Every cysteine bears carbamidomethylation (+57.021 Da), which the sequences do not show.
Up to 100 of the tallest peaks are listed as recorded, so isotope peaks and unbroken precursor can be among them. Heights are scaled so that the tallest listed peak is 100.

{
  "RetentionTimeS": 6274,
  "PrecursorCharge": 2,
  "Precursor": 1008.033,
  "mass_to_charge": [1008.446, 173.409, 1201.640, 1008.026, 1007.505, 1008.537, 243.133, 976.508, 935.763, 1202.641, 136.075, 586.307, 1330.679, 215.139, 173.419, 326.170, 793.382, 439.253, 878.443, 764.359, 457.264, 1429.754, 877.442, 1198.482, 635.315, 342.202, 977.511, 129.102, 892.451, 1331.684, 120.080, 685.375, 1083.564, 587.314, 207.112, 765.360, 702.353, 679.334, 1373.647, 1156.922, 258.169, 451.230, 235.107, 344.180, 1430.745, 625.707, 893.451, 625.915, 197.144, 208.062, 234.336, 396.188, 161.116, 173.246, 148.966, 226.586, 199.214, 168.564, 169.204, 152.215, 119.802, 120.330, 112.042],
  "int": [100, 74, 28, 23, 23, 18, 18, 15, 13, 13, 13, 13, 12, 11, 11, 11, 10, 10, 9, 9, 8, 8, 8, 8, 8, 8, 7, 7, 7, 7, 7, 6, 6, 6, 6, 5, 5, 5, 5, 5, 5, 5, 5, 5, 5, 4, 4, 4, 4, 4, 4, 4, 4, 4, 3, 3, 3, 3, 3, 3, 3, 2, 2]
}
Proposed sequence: [Formyl]-TITLEVEPSDTIENVKAK (less likely)
Measured neutral mass: 2014.051 Da
Annotation: 129.102: y1-H2O; 215.139: a2; 243.133: b2; 326.170: b3-H2O; 342.202: int LEV; 344.180: b3; 439.253: b4-H2O; 457.264: b4; 586.307: b5; 587.314: b5 isotope; 685.375: b6; 1008.026: p++; 1201.640: y11; 1202.641: y11 isotope; 1330.679: y12; 1331.684: y12 isotope; 1429.754: y13

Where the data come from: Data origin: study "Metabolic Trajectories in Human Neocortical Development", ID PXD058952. Source organism: Homo sapiens. Enzyme used for proteolysis: trypsin. Instrument: Orbitrap Fusion; fragmentation: HCD.